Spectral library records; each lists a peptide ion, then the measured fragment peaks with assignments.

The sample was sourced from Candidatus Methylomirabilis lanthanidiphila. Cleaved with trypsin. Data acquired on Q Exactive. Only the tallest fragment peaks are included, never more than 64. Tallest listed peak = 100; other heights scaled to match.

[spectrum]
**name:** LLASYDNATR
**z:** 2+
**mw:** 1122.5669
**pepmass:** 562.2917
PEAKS
120.08[2]
129.10[7]
130.09[1]
136.08[7] <imm. Y>
147.11[1]
157.13[3] <LA-CO internal>
158.09[2] <y1-NH3>
159.08[2] <AS internal>
159.11[2]
173.13[1]
175.12[9] <y1>
185.13[3] <LA internal>
187.11[1]
199.18[68] <a2>
223.11[3]
227.18[33] <b2>
233.09[1]
254.15[1]
259.14[2] <y2-NH3>
261.16[2]
276.17[3] <y2>
298.21[3] <b3>
347.20[2] <y3>
444.22[3] <y4-NH3>
461.25[25] <y4>
507.28[1]
576.27[12] <y5>
587.27[2]
722.31[1] <y6-NH3>
739.34[15] <y6>
780.38[3]
809.34[1] <y7-NH3>
826.37[41] <y7>
836.36[1]
879.40[8] <y8-H2O>
897.40[100] <y8>
936.45[1]
992.48[1] <y9-H2O>
1010.49[12] <y9>
Match confidence: 0.99

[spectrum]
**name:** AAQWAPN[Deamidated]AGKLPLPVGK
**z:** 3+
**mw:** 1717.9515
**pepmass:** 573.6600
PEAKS
120.08[48]
129.10[47] <y1-H2O>
130.07[27]
130.09[13] <y1-NH3>
136.08[21]
141.10[8]
143.08[26] <b2>
143.12[14]
147.11[16] <y1>
159.08[9]
159.09[23] <imm. W>
169.13[11]
171.11[12]
173.13[77]
175.12[29]
183.15[10]
197.13[10]
200.10[11]
201.12[60]
204.13[40] <y2>
211.14[8]
213.09[9]
221.10[10]
233.16[15]
242.15[9]
261.16[8]
271.14[15] <b3>
278.13[9]
284.12[12] <APN[Deamidated] internal>
298.12[10]
300.19[15]
371.23[24]
386.18[8] <AQW internal>
400.26[67] <y4>
463.24[8]
469.24[18] <PN[Deamidated]AGK internal>
515.24[7]
539.24[9]
543.36[7]
564.32[13]
582.33[10] <PN[Deamidated]AGKL internal>
591.29[11]
610.39[61] <y6>
644.41[12]
704.37[19]
723.48[23] <y7>
741.40[8]
769.40[12]
773.45[10]
775.41[35]
792.46[18]
826.42[31]
846.45[64]
887.50[25]
908.60[17] <y9>
917.47[9]
945.52[22]
979.62[22] <y10>
988.59[9]
1046.52[33]
1094.66[42] <y11>
1117.59[27]
1191.72[100] <y12>
1262.75[14] <y13>
Match confidence: 0.98

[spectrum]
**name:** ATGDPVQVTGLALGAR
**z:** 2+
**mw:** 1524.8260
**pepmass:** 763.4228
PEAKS
120.08[20]
129.10[67]
130.09[12]
136.08[22]
143.12[9] <GL-CO internal>
145.10[11] <a2>
147.11[17]
155.08[8] <b2-H2O>
157.10[12]
169.10[12]
169.13[46] <PV-CO internal>
171.11[10] <GL internal>
173.09[18] <b2>
175.12[41] <y1>
183.11[10] <VT-H2O internal>
183.15[14]
187.07[10]
197.13[33] <PV internal>
199.18[8]
201.12[11] <VT internal>
210.03[21]
211.14[8]
212.10[11] <b3-H2O>
214.12[20]
216.10[10]
227.18[9]
228.13[9] <VQ internal>
244.17[9]
259.12[8]
268.16[16]
274.10[10] <TGD internal>
287.14[9]
303.18[10] <y3>
309.13[16]
311.15[12]
317.18[15]
325.19[32] <PVQ internal>
345.14[16] <b4>
400.22[12]
424.26[8] <PVQV internal>
487.30[18] <y5>
582.33[8]
621.34[13]
657.41[27] <y7>
758.45[80] <y8>
857.52[84] <y9>
879.47[31]
881.44[9]
883.46[8]
940.48[17]
953.51[22]
968.56[19] <y10-NH3>
985.58[100] <y10>
1001.49[10]
1011.51[15]
1017.50[34]
1084.66[14]
1085.65[10]
1126.57[13]
1158.58[9]
1181.70[86] <y12>
1197.59[8]
1212.54[22]
1229.61[13]
Match confidence: 0.99

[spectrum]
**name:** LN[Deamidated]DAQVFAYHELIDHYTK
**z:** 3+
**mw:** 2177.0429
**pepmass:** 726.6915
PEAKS
120.08[38]
129.10[30] <y1-H2O>
130.09[13] <y1-NH3>
136.08[44] <imm. Y>
147.11[18] <y1>
157.13[11]
159.08[14] <DA-CO internal>
159.09[17]
169.06[13]
175.12[26]
183.11[44]
187.07[15] <DA internal>
199.18[10]
200.14[15] <QV-CO internal>
201.12[40] <a2>
219.15[9] <VF-CO internal>
228.13[27] <QV internal>
229.12[50] <b2>
231.06[19] <N[Deamidated]D internal>
247.14[10] <VF internal>
248.16[29] <y2>
301.13[19] <YH internal>
302.10[24] <N[Deamidated]DA internal>
315.13[28] <DAQ internal>
318.18[10] <VFA internal>
344.14[46] <b3>
369.18[13]
371.17[11]
399.20[24]
411.22[28] <y3>
414.20[11] <DAQV internal>
415.18[9] <b4>
430.16[25] <N[Deamidated]DAQ internal>
471.27[15]
529.23[11]
543.25[11]
548.28[55] <y4>
608.31[12]
663.31[27] <y5>
721.40[14]
747.34[12]
771.38[19]
776.39[19] <y6>
820.47[9]
873.44[10] <y14-H2O^2>
889.48[38] <y7>
908.43[12]
989.47[10]
990.49[9]
1000.51[12] <y8-H2O>
1018.52[51] <y8>
1088.56[10]
1155.58[91] <y9>
1267.63[33]
1318.64[30] <y10>
1389.69[37] <y11>
1518.72[15]
1536.75[100] <y12>
1617.80[13] <y13-H2O>
1635.80[52]
1746.86[24] <y14-NH3>
1763.86[18]
1834.91[21] <y15>
2064.97[45] <y17>
Match confidence: 0.98

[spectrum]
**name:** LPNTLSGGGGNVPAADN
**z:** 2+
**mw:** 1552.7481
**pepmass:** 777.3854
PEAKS
120.08[4]
129.10[9]
133.06[22] <y1>
136.08[5]
141.10[31] <PA-CO internal>
147.11[5]
159.08[3] <AD-CO internal>
169.10[56] <PA internal>
175.12[9]
187.07[7] <AD internal>
210.02[6]
212.10[7] <PN internal>
230.08[4] <y2-H2O>
231.06[9] <y2-NH3>
240.13[43] <PAA internal>
248.09[16] <y2>
258.11[3] <AAD internal>
295.14[9] <PNT-H2O internal>
301.12[6] <y3-H2O>
302.10[6] <y3-NH3>
313.15[6] <PNT internal>
319.12[16] <y3>
355.16[63] <PAAD internal>
390.16[4] <y4>
408.23[7] <b4-H2O>
426.24[13] <b4>
430.17[3]
442.20[6]
452.18[4]
469.20[13] <y5-H2O>
470.19[37] <y5-NH3>
487.21[100] <y5>
511.32[4] <a5>
512.21[3]
515.26[4]
521.31[5] <b5-H2O>
529.24[10]
534.28[3]
539.32[13] <b5>
573.32[3]
625.30[3]
626.35[3] <b6>
642.32[6]
763.42[3]
838.38[3]
854.44[5] <b10>
855.40[10]
936.45[4]
937.45[8]
940.48[4] <a11>
950.47[5] <b11-H2O>
951.46[6] <b11-NH3>
954.46[16]
968.48[38] <b11>
987.50[5]
1021.52[3]
1022.53[7]
1031.54[3]
1032.51[8]
1039.56[11]
1049.53[9] <b12-H2O>
1050.52[23] <b12-NH3>
1067.55[45] <b12>
1235.62[3]
Match confidence: 0.99